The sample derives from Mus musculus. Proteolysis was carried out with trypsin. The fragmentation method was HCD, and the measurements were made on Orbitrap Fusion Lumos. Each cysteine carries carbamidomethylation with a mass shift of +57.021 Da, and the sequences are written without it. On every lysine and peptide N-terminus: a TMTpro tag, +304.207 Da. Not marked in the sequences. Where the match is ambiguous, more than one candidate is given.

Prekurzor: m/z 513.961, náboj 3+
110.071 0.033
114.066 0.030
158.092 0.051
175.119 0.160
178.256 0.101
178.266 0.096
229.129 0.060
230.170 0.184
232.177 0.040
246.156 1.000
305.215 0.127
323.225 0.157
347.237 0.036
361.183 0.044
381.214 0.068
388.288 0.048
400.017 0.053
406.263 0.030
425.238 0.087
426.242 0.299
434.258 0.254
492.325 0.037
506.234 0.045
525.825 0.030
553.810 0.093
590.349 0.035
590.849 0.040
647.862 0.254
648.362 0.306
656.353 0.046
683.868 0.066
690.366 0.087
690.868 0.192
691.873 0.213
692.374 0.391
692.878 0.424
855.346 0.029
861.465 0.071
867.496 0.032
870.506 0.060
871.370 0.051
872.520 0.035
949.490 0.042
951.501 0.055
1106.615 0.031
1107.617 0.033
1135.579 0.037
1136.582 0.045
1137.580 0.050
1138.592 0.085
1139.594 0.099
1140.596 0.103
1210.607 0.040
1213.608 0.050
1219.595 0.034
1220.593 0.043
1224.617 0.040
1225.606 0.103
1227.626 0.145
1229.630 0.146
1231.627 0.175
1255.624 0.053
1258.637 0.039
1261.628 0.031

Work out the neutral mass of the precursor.
Neutral mass: 1538.861 Da; formula: (m/z − 1.00728) × 3.

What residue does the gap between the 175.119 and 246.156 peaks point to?
For a gap of 71.037, the match is alanine (A), with residue mass 71.037.

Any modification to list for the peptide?
None.

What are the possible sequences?
EPSKEDAR, 99%

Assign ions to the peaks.
158.092 y1-NH3; 175.119 y1; 229.129 y2-NH3; 246.156 y2; 305.215 cleaved tag; 361.183 y3; 406.263 a1; 434.258 b1; 525.825 b4++; 553.810 y7++; 590.349 b5++; 590.849 b5++ iso1; 647.862 b6++; 648.362 b6++ iso1; 861.465 internal PSKED; 1106.615 y7; 1107.617 y7 iso1

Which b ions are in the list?
b1, b4, b5 and b6.